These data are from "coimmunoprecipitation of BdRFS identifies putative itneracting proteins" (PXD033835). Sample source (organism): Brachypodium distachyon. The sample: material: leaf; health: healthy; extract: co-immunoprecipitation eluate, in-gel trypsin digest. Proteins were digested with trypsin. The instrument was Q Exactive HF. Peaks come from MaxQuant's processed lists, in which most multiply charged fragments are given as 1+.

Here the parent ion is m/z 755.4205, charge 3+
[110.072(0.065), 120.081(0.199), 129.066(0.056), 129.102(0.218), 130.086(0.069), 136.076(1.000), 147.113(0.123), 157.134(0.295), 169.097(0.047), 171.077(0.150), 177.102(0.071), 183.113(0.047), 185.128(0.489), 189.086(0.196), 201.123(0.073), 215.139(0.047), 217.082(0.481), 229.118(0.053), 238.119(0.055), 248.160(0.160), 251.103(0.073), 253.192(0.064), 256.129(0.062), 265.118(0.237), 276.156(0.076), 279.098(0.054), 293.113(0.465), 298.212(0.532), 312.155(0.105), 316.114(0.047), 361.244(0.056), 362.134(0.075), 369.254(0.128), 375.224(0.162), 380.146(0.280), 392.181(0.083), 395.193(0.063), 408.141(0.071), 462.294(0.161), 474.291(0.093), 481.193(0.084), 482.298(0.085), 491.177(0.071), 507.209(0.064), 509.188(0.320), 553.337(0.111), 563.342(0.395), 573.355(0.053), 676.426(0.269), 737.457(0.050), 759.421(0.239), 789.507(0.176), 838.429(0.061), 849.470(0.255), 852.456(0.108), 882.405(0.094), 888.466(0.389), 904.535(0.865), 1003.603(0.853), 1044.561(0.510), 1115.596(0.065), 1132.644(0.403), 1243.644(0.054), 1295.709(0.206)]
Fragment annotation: 147.113 y1; 276.156 y2; 375.224 y3; 474.291 y4; 573.355 y5; 759.421 y7; 888.466 y8; 1044.561 y10; 1115.596 y11; 185.128 b2; 298.212 b3; 369.254 b4; 737.457 b8; 129.102 y1-H2O; 130.086 y1-NH3; 1132.644 b12-NH3; 157.134 a2; 238.119 PAS-H2O internal; 256.129 PAS internal; 316.114 EGE internal; 482.298 PASLI internal; 553.337 PASLIA internal
Ranking:
- ALIAPASLIANNAGVEGEVVVEK (high, 99%)
PTMs: none | Formula: C100H170N26O33 | Organism: Brachypodium distachyon | Measured neutral mass: 2263.240 Da